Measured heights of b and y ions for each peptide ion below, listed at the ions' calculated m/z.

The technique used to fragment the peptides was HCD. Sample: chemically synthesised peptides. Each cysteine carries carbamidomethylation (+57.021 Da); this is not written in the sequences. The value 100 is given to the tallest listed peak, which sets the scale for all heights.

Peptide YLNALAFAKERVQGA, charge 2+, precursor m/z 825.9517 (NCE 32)
275.135: 4.0 "y3", 277.155: 28.0 "b2", 391.198: 51.0 "b3", 462.235: 47.0 "b4", 503.277: 5.0 "y9^2", 530.305: 25.0 "y5"
538.796: 8.0 "y10^2", 575.319: 9.0 "b5", 595.338: 11.0 "y11^2", 630.857: 11.0 "y12^2", 639.354: 5.0 "b11^2", 646.356: 6.0 "b6"
659.347: 19.0 "y6", 687.878: 33.0 "y13^2", 688.888: 3.0 "b12^2", 744.420: 12.0 "y14^2", 752.917: 8.0 "b13^2", 781.428: 2.0 "b14^2"
787.442: 28.0 "y7", 793.424: 2.0 "b7", 858.479: 48.0 "y8", 864.461: 1.0 "b8", 1005.548: 74.0 "y9", 1076.585: 100.0 "y10"
1121.599: 2.0 "b10", 1189.669: 36.0 "y11", 1260.706: 14.0 "y12", 1277.700: 2.0 "b11", 1374.749: 18.0 "y13", 1376.769: 1.0 "b12"

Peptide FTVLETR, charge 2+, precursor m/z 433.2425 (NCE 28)
175.119: 4.0 "y1", 249.123: 33.0 "b2", 259.650: 1.0 "y4^2", 276.167: 26.0 "y2", 309.184: 4.0 "y5^2", 348.192: 2.0 "b3"
359.708: 1.0 "y6^2", 405.209: 25.0 "y3", 518.293: 66.0 "y4", 617.362: 100.0 "y5", 718.409: 31.0 "y6"

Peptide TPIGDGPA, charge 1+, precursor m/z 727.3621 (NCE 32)
187.108: 77.0 "y2", 199.108: 60.0 "b2", 244.129: 61.0 "y3", 312.192: 50.0 "b3", 369.213: 40.0 "b4", 416.178: 39.0 "y5"
484.240: 100.0 "b5", 529.262: 20.0 "y6", 541.262: 43.0 "b6", 626.314: 74.0 "y7"

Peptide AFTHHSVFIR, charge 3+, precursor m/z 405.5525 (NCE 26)
175.119: 17.0 "y1", 219.113: 15.0 "b2", 288.203: 7.0 "y2", 341.159: 2.0 "b6^2", 379.719: 33.0 "y6^2", 435.271: 48.0 "y3"
448.248: 50.0 "y7^2", 498.772: 99.0 "y8^2", 534.340: 16.0 "y4", 572.307: 56.0 "y9^2", 594.278: 3.0 "b5", 621.372: 57.0 "y5"
681.310: 5.0 "b6", 758.431: 100.0 "y6", 895.490: 5.0 "y7"

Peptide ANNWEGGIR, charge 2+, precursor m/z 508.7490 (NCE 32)
175.119: 18.0 "y1", 186.087: 49.0 "b2", 288.203: 3.0 "y2", 300.130: 18.0 "b3", 345.224: 8.0 "y3", 359.188: 3.0 "y6^2"
402.246: 99.0 "y4", 416.209: 2.0 "y7^2", 473.230: 1.0 "y8^2", 486.210: 3.0 "b4", 531.289: 100.0 "y5", 717.368: 60.0 "y6"
831.411: 57.0 "y7", 842.379: 1.0 "b8", 945.454: 2.0 "y8"

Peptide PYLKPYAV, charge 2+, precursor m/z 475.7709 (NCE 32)
118.086: 23.0 "y1", 189.123: 18.0 "y2", 261.123: 99.0 "b2", 300.181: 2.0 "b5^2", 352.187: 7.0 "y3", 374.207: 21.0 "b3"
381.713: 4.0 "b6^2", 417.231: 10.0 "b7^2", 449.239: 100.0 "y4", 502.302: 13.0 "b4", 577.334: 28.0 "y5", 599.355: 3.0 "b5"
690.419: 25.0 "y6", 762.419: 5.0 "b6", 833.456: 7.0 "b7", 853.482: 22.0 "y7"

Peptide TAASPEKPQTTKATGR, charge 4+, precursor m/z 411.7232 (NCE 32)
173.092: 32.0 "b2", 175.119: 3.0 "y1", 232.140: 3.0 "y2", 244.129: 5.0 "b3", 266.664: 3.0 "y5^2", 317.188: 2.0 "y6^2"
320.514: 1.0 "y9^3", 331.161: 1.0 "b4", 333.188: 8.0 "y3", 367.711: 2.0 "y7^2", 404.225: 26.0 "y4", 406.226: 1.0 "y11^3"
428.214: 1.0 "b5", 431.741: 2.0 "y8^2", 438.577: 100.0 "y12^3", 467.588: 31.0 "y13^3", 480.267: 54.0 "y9^2", 491.267: 4.0 "y14^3"
514.946: 4.0 "y15^3", 532.320: 12.0 "y5", 544.315: 34.0 "y10^2", 608.836: 18.0 "y11^2", 633.368: 8.0 "y6", 657.362: 43.0 "y12^2"
700.878: 8.0 "y13^2", 734.416: 10.0 "y7", 736.397: 2.0 "y14^2", 782.404: 1.0 "b8", 862.474: 3.0 "y8", 959.527: 29.0 "y9"
1087.622: 1.0 "y10"